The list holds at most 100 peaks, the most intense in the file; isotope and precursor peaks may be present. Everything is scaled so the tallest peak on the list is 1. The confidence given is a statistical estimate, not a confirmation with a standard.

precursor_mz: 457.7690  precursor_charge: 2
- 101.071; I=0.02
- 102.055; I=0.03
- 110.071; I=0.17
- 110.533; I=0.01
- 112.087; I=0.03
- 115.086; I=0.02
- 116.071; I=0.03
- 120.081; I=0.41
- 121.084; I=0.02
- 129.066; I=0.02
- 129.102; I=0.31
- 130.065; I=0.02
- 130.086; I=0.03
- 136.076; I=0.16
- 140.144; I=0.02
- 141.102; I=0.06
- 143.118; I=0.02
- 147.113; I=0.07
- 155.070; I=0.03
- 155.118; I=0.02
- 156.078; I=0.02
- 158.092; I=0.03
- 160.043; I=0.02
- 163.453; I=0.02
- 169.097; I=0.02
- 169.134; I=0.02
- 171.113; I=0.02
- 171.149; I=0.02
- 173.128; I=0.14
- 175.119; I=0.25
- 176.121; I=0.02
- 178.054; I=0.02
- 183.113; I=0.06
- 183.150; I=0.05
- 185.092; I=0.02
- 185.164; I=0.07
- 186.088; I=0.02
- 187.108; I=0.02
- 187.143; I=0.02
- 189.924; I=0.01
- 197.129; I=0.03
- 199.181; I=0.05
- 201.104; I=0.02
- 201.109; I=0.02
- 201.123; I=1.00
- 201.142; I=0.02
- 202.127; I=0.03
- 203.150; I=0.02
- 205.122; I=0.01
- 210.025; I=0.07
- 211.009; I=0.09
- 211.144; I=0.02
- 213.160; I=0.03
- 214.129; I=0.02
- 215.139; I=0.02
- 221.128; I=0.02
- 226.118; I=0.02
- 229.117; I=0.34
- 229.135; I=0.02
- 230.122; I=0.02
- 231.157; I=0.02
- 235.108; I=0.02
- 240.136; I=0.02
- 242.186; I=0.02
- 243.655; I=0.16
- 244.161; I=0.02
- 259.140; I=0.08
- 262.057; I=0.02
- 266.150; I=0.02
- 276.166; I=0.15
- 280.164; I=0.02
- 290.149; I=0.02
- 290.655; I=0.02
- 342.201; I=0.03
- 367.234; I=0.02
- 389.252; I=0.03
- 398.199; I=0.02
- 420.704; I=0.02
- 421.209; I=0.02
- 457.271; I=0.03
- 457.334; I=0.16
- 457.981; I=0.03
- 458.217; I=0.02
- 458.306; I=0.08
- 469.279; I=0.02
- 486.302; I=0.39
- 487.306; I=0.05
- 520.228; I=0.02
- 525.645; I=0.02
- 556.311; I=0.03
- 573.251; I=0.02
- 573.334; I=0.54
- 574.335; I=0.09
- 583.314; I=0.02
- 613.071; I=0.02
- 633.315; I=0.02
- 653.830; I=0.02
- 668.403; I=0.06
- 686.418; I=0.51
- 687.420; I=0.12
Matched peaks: Imm-R-NH3 112.087, y1-NH3+ 158.092, y1+ 175.119, y1+ 13C 176.121, int. PI-CO 183.150, int. SP 185.092, int. IT-CO 187.143, int. IT-H2O 197.129, a2+ 201.123, a2+ 13C 202.127, int. PI 211.144, int. IT 215.139, b2+ 229.117, b2+ 13C 230.122, y4++ 243.655, y2-NH3+ 259.140, y2+ 276.166, b3+ 342.201, y3+ 389.252, y4-NH3+ 469.279, y4+ 486.302, y4+ 13C 487.306, y5-NH3+ 556.311, y5+ 573.334, y5+ 13C 574.335, y6-H2O+ 668.403, y6+ 686.418, y6+ 13C 687.420
Call: DLLSPITR
Assignment confidence: confident
Chemical formula: C40H71N11O13
Precursor mass error: +0.2 ppm
Cleavages seen: 6 of 7
Order taken from the database: D1-L2

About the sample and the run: The analysed material came from Sus scrofa domesticus. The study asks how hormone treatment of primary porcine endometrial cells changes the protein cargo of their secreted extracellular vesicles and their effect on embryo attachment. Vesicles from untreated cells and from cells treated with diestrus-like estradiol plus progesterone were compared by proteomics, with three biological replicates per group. Sample details: strain: primary endometrial cells; material: extracellular vesicles from cell culture medium; medium: DMEM without fetal bovine serum. The proteins were cleaved with trypsin. Analysis was carried out on Q Exactive.